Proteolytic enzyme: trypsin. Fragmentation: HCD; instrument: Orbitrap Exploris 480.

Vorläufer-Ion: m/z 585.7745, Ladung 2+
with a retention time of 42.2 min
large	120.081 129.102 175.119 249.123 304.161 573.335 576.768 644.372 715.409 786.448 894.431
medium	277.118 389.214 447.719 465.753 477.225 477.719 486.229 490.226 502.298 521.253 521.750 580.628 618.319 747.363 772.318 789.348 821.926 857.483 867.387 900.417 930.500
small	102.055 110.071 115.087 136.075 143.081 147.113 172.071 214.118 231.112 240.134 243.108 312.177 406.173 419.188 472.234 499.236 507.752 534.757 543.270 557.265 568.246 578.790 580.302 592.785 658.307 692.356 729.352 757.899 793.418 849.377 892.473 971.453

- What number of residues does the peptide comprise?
  Residue count: 9.

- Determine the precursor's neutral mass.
  That works out to 1169.534 Da: (m/z − 1.00728) × 2.

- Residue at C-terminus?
  Arginine (R).

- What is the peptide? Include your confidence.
  EFFEKADER
Certainty: 99%

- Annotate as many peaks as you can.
  * 304.16 = y2+
* 576.77 = precursor-H2O++
* 120.08 = immonium F
* 249.12 = a2+
* 175.12 = y1+
* 894.43 = y7+
* 747.36 = y6+
* 618.32 = y5+
* 277.12 = b2+
* 447.72 = y7++
* 490.23 = y4+
* 867.39 = b7+
* 521.25 = y8++
* 849.38 = b7-H2O+
* 102.06 = a1+
* 729.35 = y6-H2O+
* 419.19 = y3+
* 406.17 = b3-H2O+
Looks chimeric with: NGAEREDKAAAAALVDR/3 at m/z 586.30, with b2+ 172.07, b3+ 243.11, y3+ 389.21, y4+ 502.30, y5+ 573.34, y6+ 644.37, y7+ 715.41, b7+ 772.32, y8+ 786.45, y9+ 857.48, b8+ 900.42, b9+ 971.45